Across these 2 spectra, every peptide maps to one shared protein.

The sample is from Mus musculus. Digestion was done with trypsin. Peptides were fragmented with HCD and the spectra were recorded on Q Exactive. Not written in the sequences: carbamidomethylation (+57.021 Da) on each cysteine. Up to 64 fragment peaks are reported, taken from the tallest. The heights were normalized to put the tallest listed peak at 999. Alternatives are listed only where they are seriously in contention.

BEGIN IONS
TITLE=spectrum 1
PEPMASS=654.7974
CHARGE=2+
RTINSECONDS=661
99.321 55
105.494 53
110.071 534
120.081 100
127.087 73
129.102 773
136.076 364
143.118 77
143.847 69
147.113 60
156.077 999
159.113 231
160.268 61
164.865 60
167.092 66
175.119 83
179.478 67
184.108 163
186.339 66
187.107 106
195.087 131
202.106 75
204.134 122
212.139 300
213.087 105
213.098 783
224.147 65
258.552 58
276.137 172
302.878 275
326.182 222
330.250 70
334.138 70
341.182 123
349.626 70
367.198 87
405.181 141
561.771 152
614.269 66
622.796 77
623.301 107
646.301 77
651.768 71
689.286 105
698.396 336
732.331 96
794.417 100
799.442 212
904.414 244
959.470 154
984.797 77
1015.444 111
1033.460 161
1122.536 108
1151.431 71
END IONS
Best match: M(ox)KETAENYLGH (confidence 0.99)
Peak assignments:
110.071 → imm H
136.076 → imm Y
156.077 → y1
195.087 → y2-H2O
212.139 → b2-CH4SO
213.098 → y2
276.137 → b2
326.182 → y3
341.182 → b3-CH4SO
405.181 → b3
622.796 → parent-CH4SO++
623.301 → parent-CH4SO++ iso1
689.286 → b6-NH3
732.331 → y6
904.414 → y8
1015.444 → y9-H2O
1033.460 → y9

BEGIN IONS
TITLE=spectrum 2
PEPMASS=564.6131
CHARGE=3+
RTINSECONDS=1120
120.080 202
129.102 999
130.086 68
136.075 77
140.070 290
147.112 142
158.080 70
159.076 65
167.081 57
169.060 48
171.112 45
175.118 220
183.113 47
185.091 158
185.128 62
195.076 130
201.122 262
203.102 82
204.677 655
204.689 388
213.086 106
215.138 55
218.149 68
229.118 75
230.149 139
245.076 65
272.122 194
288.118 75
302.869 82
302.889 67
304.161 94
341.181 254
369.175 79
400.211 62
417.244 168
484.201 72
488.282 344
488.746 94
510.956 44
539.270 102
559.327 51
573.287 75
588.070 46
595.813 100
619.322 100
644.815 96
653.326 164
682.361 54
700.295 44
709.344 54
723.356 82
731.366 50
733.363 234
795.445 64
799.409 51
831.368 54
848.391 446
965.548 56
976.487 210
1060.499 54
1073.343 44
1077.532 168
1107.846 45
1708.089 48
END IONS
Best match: ETGVDLTKDNMALQ(deam)R (confidence 0.99)
Peak assignments:
175.118 → y1
203.102 → a2
213.086 → b2-H2O
272.122 → internal GVD
288.118 → b3
304.161 → y2
369.175 → b4-H2O
417.244 → y3
484.201 → b5-H2O
488.282 → y4
488.746 → y8++
539.270 → y9++
595.813 → y10++
619.322 → y5
644.815 → y11-NH3++
653.326 → y11++
731.366 → y13++
733.363 → y6
831.368 → y7-NH3
848.391 → y7
976.487 → y8
1060.499 → y9-NH3
1077.532 → y9

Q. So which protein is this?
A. Stress-70 protein, mitochondrial (Hspa9, P38647).

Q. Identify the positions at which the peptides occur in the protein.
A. MKETAENYLGH (174-184), ETGVDLTKDNMALQR (293-307).

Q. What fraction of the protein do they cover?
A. Together they cover 26 out of 679 residues (4%).